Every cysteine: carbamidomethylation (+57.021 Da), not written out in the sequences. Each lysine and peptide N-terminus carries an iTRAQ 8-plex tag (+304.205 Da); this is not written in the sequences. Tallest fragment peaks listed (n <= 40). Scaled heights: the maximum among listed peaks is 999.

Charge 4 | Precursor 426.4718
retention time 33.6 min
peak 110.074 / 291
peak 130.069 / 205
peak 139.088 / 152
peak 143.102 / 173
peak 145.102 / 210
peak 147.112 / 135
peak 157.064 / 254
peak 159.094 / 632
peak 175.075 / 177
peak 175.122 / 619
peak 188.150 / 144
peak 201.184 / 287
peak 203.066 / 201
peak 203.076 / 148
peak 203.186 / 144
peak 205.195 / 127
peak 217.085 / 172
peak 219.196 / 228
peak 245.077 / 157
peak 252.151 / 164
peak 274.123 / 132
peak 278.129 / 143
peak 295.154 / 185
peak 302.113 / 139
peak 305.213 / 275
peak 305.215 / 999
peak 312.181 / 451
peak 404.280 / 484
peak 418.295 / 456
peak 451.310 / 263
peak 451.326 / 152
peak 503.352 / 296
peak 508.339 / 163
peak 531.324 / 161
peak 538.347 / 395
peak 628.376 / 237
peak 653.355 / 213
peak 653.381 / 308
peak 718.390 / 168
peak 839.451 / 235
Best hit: ISDEDWDIIHR
How sure: 99%
Modified residues: only the fixed ones | Calculated monoisotopic mass: 1701.8629 Da | Precursor error: -2.8 ppm | Intensity explained: 44% | Backbone bonds with an ion: 6 of 10 | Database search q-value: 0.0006 | Protein: Hydroxysteroid 17-beta dehydrogenase 4 (HSD17B4, A0ABI7YI61) | Species: Felis catus | Order taken from the database: S2-D5
Peak identities: 175.122 (y1), 312.181 (y2), 538.347 (y4), 653.381 (y5), 839.451 (y6), 418.295 (b1), 295.154 (y2-NH3), 110.074 (imm(H)), 159.094 (imm(W)), 305.215 (intact tag)

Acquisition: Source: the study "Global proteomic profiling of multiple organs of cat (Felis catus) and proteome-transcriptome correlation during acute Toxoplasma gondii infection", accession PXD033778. Derived from Felis catus. The sample was digested using trypsin. Measured on TripleTOF 5600.